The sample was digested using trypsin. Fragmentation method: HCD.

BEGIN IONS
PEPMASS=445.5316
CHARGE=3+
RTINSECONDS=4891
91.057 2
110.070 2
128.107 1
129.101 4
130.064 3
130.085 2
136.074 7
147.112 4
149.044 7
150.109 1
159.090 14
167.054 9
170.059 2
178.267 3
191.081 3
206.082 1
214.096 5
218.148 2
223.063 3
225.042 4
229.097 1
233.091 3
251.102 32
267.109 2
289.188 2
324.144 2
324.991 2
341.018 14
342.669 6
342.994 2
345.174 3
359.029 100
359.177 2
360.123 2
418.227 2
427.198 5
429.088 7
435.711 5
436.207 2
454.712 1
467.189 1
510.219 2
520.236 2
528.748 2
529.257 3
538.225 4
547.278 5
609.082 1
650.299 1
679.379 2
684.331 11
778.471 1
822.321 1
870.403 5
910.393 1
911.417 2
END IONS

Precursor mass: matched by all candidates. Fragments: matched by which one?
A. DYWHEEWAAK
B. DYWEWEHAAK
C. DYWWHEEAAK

DYWWHEEAAK (C).

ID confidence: confident
Assigned peaks:
- y1, 147.112
- y2, 218.148
- y3, 289.188
- y4, 418.227
- y5, 547.278
- y6, 684.331
- y6^2, 342.669
- y7, 870.403
- y7^2, 435.711
- y8^2, 528.748
- y1-18, 129.101
- y1-17, 130.085
- y5-18, 529.257
- y7-17^2, 427.198
- y8-17^2, 520.236
- a2, 251.102
- int HEEA, 467.189
- imm. H, 110.070
- imm. Y, 136.074
- imm. W, 159.090